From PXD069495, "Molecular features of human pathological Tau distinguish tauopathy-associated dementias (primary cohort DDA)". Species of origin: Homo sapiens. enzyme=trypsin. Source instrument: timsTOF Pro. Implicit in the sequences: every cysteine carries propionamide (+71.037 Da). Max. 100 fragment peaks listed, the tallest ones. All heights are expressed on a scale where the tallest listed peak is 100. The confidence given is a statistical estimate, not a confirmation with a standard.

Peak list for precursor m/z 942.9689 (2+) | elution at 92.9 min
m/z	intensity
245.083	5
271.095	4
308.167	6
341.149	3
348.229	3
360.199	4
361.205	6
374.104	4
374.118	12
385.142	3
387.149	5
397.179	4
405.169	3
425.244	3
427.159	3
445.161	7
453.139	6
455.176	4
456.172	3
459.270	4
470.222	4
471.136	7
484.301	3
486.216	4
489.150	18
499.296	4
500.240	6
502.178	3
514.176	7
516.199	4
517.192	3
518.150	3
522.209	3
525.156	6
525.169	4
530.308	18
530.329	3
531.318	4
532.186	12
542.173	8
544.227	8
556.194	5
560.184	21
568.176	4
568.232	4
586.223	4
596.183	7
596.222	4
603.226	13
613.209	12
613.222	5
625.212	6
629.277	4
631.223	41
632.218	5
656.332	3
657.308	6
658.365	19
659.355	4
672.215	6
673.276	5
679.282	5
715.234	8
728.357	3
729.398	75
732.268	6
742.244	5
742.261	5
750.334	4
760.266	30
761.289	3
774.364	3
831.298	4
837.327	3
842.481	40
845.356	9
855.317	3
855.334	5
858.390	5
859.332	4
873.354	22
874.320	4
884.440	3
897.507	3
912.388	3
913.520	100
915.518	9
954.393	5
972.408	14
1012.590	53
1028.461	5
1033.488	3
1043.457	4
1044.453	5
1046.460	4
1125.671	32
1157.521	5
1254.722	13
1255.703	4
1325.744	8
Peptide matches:
  N[+0.9840]EEDAAELVALAQAVNAR [confident, 99%]
Formula: C78H129N23O31
Calculated monoisotopic mass: 1883.9225 Da
Mass error: +0.4 ppm
Matched intensity: 68%
From protein: Ubiquitin-like modifier-activating enzyme 1 (UBA1, P22314)
Position in protein: 351-368
Taxon: Homo sapiens
Neutral mass: 1883.923 Da
Stretches of unproven order: N1-E3, N16-R18
Assignments: y3 (360.199), b3 (374.118), internal-EDAA (387.149), internal-EEDA (445.161), y4 (459.270), b4-H2O (471.136), b4 (489.150), y5 (530.308), a5 (532.186), b5-H2O (542.173), b5 (560.184), a6 (603.226), b6-H2O (613.209), b6 (631.223), y6 (658.365), y7 (729.398), a7 (732.268), b7-H2O (742.261), b7 (760.266), y8 (842.481), a8 (845.356), b8-H2O (855.334), b8 (873.354), y9 (913.520), b9-H2O (954.393), b9 (972.408), y10 (1012.590), b10 (1043.457), b10 13C (1044.453), y11 (1125.671), y12 (1254.722), y13 (1325.744)